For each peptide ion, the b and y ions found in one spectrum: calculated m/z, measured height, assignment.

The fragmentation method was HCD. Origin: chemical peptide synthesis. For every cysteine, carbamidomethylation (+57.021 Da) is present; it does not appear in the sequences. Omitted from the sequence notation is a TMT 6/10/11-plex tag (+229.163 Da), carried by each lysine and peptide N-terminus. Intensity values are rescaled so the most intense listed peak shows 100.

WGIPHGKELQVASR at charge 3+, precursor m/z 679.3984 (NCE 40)
175.119 76 y1
262.151 8 y2
333.188 7 y3
410.737 5 b5++
416.250 23 b1
432.257 10 y4
439.248 3 b6++
473.271 100 b2
560.315 12 y5
580.353 7 y8++
586.355 81 b3
608.864 27 y9++
617.877 5 b7++
677.394 13 y10++
682.398 17 b8++
683.408 7 b4
725.920 93 y11++
738.940 4 b9++
782.462 6 y12++
802.442 15 y7
802.969 11 b10++
810.973 10 y13++
820.467 10 b5
931.538 11 b13++
1216.721 20 y9
1353.780 9 y10
1450.833 25 y11

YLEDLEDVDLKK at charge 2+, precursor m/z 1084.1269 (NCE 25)
376.276 23 y1
393.234 21 b1
506.318 12 b2
588.374 4 y6++
635.360 21 b3
709.437 27 y8++
733.534 15 y2
750.387 73 b4
766.950 8 y9++
846.618 100 y3
863.471 14 b5
888.014 8 y11++
896.493 17 b11++
961.645 19 y4
992.514 20 b6
1060.713 61 y5
1107.541 65 b7
1175.740 23 y6
1206.609 16 b8
1304.783 11 y7
1321.636 66 b9
1417.867 34 y8
1434.720 8 b10
1532.894 10 y9
1661.936 5 y10
1775.020 4 y11
1791.978 6 b11

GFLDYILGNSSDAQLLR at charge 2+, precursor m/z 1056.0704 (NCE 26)
175.119 22 y1
288.203 3 y2
401.287 5 y3
434.260 11 b2
529.346 4 y4
547.344 15 b3
600.383 73 y5
662.371 100 b4
825.434 22 b5
889.474 9 y8
938.518 34 b6
1003.517 7 y9
1051.603 37 b7
1060.538 38 y10
1108.624 7 b8
1173.622 25 y11
1222.667 6 b9
1286.706 9 y12
1449.770 40 y13
1511.758 19 b12
1564.797 4 y14

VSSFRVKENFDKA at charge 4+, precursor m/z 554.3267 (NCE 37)
329.239 7 b1
403.740 14 b5++
416.271 10 b2
447.313 64 y2
464.619 24 b8+++
502.633 7 b9+++
503.303 31 b3
522.312 7 y9+++
551.656 5 b10+++
562.340 26 y3
589.998 100 b11+++
629.356 19 y12+++
650.371 7 b4
655.379 12 y7++
704.914 17 y8++
709.408 14 y4
753.446 14 b9++
823.451 14 y5
884.493 7 b11++
943.530 5 y12++

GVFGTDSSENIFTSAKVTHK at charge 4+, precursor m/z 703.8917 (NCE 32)
257.171 2 y2++
307.695 2 y3++
376.276 14 y1
386.260 8 b2
410.264 4 y7+++
443.947 5 y8+++
492.969 14 y9+++
513.335 7 y2
533.328 8 b3
535.858 3 y5++
568.678 4 y11+++
571.377 8 y6++
590.350 4 b4
611.693 3 y12+++
614.382 11 y3
614.893 22 y7++
665.416 52 y8++
691.398 11 b5
738.951 100 y9++
795.493 19 y10++
806.425 14 b6
852.514 22 y11++
893.457 7 b7
917.035 5 y12++
960.551 4 y13++
980.489 5 b8
1109.531 7 b9
1223.574 13 b10

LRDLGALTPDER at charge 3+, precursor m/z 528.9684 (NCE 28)
175.119 10 y1
258.624 2 y4++
304.162 100 y2
307.695 9 b3++
309.148 1 y5++
428.266 2 b6++
484.808 4 b7++
516.241 4 y4
535.332 12 b8++
617.289 2 y5
641.372 55 b10++
705.893 3 b11++